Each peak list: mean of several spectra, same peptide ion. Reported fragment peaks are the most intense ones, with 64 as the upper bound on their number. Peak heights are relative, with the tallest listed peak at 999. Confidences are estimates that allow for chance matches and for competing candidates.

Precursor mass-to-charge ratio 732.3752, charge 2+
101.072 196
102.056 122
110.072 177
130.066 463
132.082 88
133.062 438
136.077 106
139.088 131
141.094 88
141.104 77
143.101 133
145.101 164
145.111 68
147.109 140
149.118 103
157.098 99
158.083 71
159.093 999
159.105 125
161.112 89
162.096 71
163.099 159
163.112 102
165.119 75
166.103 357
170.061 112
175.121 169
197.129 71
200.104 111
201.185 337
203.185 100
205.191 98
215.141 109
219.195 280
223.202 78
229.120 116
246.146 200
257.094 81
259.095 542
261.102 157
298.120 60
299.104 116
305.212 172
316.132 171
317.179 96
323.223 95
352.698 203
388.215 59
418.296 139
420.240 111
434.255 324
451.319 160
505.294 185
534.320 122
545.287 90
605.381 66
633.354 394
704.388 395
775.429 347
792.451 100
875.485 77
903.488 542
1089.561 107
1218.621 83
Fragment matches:
  133.062 y1 +N
  246.146 y2 +L
  434.255 b1 +(itraq8)-E
  505.294 b2 +A
  633.354 b3 +Q
  704.388 b4 +A
  775.429 b5 +A
  903.488 b6 +Q
  1089.561 b7 +W
  1218.621 b8 +E
  229.120 y2-NH3
  875.485 a6
  101.072 imm Q
  102.056 imm E
  159.093 imm W
  305.212 whole tag
Putative peptide: (itraq8)-EAQAAQWELN (0.99)
Chemical formula: C57[13C]7H98N17[15N]O21; Protein's organism: Escherichia coli

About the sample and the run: Derived from Escherichia coli. How were the ions fragmented? By HCD.